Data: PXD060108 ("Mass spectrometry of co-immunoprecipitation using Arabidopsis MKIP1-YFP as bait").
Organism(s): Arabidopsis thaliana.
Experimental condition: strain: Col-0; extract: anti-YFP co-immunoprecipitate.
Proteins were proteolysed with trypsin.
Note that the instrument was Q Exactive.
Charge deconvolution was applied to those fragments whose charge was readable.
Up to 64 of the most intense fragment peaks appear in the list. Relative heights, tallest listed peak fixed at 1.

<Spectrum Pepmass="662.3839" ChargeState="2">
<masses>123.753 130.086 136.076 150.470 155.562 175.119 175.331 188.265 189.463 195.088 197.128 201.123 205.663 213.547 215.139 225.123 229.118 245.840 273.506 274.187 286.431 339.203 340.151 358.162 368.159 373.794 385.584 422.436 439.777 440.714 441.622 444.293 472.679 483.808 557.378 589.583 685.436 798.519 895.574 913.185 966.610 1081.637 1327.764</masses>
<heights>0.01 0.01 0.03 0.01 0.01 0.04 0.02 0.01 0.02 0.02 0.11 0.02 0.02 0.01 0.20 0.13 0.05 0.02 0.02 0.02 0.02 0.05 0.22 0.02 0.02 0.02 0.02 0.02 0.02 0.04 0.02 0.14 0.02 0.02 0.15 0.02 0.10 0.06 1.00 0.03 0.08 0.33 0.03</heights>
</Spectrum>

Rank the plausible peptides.
EIDAPLQIGIVR
Posterior probability: 99%
Close rivals: nothing close

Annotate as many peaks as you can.
y1+: 175.119
int(ID-CO): 201.123
a2+: 215.139
b2-H2O+: 225.123
int(ID): 229.118
y2+: 274.187
int(PLQ): 339.203
b3-H2O+: 340.151
b3+: 358.162
y8-NH3++: 439.777
y4+: 444.293
y9++: 483.808
y5+: 557.378
y6+: 685.436
y7+: 798.519
y8+: 895.574
y9+: 966.610
y10+: 1081.637

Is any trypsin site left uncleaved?
None present.